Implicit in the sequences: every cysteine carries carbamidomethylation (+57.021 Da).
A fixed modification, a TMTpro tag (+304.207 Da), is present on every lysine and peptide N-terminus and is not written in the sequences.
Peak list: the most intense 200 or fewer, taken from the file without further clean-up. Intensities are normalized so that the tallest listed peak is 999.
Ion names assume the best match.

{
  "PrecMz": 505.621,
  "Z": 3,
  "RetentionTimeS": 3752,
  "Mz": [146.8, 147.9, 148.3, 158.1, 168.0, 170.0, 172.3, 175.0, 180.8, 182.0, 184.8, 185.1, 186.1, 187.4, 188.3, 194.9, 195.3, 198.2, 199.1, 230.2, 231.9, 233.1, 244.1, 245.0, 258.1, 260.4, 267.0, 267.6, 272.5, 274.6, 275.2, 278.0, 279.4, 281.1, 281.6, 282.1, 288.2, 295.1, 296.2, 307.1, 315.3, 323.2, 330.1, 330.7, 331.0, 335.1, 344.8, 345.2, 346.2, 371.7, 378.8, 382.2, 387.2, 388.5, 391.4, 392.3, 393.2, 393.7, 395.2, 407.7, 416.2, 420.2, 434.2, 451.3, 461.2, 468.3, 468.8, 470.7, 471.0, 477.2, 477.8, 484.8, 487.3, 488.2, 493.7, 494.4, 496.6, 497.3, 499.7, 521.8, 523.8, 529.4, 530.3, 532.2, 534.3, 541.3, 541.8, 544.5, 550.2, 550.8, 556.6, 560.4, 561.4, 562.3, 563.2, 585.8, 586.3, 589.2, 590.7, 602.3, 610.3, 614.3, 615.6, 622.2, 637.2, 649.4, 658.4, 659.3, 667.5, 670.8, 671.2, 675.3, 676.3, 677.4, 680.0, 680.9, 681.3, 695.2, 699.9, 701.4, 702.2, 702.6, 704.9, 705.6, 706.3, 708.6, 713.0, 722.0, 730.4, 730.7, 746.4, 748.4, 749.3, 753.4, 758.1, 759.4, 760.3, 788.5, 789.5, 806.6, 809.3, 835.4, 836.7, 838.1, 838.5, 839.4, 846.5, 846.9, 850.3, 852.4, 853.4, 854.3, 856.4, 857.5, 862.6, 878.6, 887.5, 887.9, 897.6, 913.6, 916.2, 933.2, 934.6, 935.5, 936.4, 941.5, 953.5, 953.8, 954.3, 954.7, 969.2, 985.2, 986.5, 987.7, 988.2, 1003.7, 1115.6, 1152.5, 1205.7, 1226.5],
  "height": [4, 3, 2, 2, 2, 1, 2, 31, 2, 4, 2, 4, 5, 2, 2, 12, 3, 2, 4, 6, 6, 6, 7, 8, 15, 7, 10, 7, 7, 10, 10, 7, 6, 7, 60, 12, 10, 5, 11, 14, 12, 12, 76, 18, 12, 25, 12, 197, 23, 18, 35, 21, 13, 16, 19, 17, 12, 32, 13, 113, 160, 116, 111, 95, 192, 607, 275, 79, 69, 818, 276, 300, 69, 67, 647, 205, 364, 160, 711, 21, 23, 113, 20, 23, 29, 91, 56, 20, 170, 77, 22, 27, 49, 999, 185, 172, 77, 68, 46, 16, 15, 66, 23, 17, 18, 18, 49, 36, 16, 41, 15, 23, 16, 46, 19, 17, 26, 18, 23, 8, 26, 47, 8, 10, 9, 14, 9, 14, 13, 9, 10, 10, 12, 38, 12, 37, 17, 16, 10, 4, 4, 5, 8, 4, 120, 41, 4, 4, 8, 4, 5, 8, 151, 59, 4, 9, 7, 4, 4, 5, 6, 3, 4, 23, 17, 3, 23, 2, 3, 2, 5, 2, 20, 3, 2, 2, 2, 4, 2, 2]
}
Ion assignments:
175.0  y1 +R
345.2  y3 +GL
416.2  y4 +A
529.4  y5 +L
658.4  y6 +E
759.4  y7 +T
856.4  y8 +P
953.5  y9 +P
477.2  y9++
434.2  b1 +E
562.3  b2 +Q
493.7  b6++
550.2  b7++ +L
585.8  b8++ +A
614.3  b9++ +G
670.8  b10++ +L
935.5  y9-H2O
468.3  y9-H2O++
484.8  b6-H2O++
534.3  a2
541.3  y10++ or b7-H2O++
499.7  precursor-H2O+++
530.3  y5 isotope
563.2  b2 isotope
760.3  y7 isotope
936.4  y9-H2O isotope
Putative peptide: EQPPTELAGLR (very strong)
Theoretical neutral mass: 1513.8425 Da; Cleavages seen: 10 of 10; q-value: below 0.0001; Source protein: Phosphomannomutase (KY5_5049c, A0A291QEX6); Taxon: Streptomyces formicae; Neutral mass: 1513.841 Da; Order not shown by the fragments: none

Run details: Sampled organism(s): Streptomyces formicae. Recorded for this sample: material: whole-cell biomass; medium: SFM agar; time: 5 days growth. For digestion, trypsin was used. Setup: Orbitrap Eclipse, CID. Low-resolution MS/MS; allow 0.5 m/z on fragment masses.